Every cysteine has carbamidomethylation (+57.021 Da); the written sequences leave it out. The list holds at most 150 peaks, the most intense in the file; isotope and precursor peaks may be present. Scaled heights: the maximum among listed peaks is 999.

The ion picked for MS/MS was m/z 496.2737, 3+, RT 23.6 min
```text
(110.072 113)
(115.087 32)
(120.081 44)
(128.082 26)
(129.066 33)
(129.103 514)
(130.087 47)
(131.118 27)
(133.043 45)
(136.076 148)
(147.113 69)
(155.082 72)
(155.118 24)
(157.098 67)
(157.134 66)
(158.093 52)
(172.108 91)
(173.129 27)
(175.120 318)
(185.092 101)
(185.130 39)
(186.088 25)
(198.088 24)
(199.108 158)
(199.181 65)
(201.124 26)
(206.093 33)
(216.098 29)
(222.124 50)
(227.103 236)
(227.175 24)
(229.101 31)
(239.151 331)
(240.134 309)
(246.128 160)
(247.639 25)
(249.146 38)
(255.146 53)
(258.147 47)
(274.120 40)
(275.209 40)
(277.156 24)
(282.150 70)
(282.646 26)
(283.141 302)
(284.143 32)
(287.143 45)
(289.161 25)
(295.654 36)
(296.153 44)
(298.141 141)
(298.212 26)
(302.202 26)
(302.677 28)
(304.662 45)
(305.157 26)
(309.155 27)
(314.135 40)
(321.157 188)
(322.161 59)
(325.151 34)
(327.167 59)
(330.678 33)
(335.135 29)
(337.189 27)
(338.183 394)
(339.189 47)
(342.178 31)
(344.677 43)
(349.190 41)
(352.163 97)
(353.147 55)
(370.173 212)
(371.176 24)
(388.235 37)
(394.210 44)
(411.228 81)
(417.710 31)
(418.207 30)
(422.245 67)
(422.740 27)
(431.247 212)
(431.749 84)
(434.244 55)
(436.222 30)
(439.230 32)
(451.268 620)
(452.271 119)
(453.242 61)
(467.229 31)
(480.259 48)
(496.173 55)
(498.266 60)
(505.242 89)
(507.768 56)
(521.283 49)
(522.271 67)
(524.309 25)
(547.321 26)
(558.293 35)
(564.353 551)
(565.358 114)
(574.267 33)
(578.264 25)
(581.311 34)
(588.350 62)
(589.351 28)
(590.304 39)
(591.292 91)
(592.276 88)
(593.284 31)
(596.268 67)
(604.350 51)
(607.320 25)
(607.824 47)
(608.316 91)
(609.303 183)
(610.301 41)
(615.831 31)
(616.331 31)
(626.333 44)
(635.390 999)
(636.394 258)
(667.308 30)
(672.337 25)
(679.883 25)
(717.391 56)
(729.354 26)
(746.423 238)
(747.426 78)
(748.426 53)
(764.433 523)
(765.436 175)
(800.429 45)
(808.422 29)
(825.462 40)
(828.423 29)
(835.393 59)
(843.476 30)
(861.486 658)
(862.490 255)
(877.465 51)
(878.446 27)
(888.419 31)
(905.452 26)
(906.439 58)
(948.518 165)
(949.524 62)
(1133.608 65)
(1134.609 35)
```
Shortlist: unidentified
Measured neutral mass: 1485.799 Da

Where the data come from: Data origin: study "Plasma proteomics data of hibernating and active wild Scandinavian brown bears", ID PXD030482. The biological source of the sample is Ursus arctos arctos. Sample details: material: blood plasma (EDTA); extract: 50K MWCO filter permeate. The proteins had been digested by trypsin. Acquisition details: instrument Q Exactive HF, fragmentation HCD.